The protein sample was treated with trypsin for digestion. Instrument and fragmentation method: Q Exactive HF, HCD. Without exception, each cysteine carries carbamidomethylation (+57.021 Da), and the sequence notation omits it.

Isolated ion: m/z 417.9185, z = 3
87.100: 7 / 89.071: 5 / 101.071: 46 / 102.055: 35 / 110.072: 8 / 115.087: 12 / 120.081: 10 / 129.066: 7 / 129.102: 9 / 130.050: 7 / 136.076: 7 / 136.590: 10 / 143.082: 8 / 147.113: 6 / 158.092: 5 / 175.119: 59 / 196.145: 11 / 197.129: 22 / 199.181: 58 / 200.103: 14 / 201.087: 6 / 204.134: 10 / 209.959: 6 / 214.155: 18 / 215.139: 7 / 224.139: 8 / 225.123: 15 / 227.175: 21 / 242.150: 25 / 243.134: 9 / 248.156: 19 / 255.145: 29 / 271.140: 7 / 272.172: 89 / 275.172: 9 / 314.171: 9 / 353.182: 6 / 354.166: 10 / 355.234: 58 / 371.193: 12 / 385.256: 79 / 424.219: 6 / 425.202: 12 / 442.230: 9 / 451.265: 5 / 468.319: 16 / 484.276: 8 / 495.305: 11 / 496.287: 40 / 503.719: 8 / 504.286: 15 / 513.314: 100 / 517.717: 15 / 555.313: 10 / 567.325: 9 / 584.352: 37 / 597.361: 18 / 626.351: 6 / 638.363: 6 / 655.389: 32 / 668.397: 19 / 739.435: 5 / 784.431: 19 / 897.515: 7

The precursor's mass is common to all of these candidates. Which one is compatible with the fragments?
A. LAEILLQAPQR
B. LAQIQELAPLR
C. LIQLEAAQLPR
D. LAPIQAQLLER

Candidate C. The b and y ions that match come to 2 for A, 2 for B, 15 for C and 1 for D.

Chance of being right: 99%
Peak annotations: y1 = 175.119; y2 = 272.172; y2²⁺ = 136.590; y3 = 385.256; y4 = 513.314; y5 = 584.352; y6 = 655.389; y7 = 784.431; y8 = 897.515; b2 = 227.175; b3 = 355.234; b4 = 468.319; b5 = 597.361; b6 = 668.397; b7 = 739.435; y1-NH3 = 158.092; y2-NH3 = 255.145; y4-H2O = 495.305; y4-NH3 = 496.287; y5-NH3 = 567.325; y6-NH3 = 638.363; y9-H2O²⁺ = 504.286; a2 = 199.181; int(AA-CO) = 115.087; int(AA) = 143.082; int(AQ) = 200.103; int(EA) = 201.087; int(IQ-CO) = 214.155; int(LE-CO) = 215.139; int(LE-H2O) = 225.123; int(IQ) = 242.150; int(LE) = 243.134; int(AAQ) = 271.140; int(LEA) = 314.171; int(QLE-H2O) = 353.182; int(QLE) = 371.193; int(QLEA) = 442.230; int(IQLE) = 484.276; imm Q = 101.071; imm E = 102.055